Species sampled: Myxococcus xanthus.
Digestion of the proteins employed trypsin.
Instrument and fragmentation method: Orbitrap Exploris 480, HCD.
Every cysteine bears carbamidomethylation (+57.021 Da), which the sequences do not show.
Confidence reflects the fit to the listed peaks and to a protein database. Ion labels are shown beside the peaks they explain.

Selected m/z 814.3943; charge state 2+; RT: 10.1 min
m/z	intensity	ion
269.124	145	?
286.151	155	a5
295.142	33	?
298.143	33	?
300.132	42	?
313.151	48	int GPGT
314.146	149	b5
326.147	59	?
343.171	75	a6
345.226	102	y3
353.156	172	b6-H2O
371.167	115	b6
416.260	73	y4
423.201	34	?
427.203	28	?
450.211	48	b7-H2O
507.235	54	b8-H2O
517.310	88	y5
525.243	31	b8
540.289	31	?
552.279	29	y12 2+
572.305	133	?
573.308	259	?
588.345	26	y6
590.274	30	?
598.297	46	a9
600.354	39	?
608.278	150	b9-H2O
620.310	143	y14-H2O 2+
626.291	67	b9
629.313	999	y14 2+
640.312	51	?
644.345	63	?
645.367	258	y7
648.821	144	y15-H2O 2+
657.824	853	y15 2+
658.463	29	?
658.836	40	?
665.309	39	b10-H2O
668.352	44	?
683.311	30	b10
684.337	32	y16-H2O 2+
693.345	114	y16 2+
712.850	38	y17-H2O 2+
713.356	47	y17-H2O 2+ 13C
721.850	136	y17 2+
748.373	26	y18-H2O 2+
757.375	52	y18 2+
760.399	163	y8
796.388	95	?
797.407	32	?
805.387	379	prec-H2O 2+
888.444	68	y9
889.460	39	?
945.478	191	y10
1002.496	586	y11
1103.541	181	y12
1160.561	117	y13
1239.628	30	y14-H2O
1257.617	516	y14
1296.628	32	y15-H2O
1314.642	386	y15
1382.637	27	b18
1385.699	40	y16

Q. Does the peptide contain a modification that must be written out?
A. None.

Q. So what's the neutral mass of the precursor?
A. The expression (m/z − 1.00728) × 2 evaluates to 1626.774 Da.

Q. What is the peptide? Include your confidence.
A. {"GGAGAGPGTGGQDGATAVAR": "99%"}

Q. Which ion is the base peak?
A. The ion y14 2+ gives the peak at m/z 629.313; it corresponds to the last 14 residues (PGTGGQDGATAVAR), charge 2+.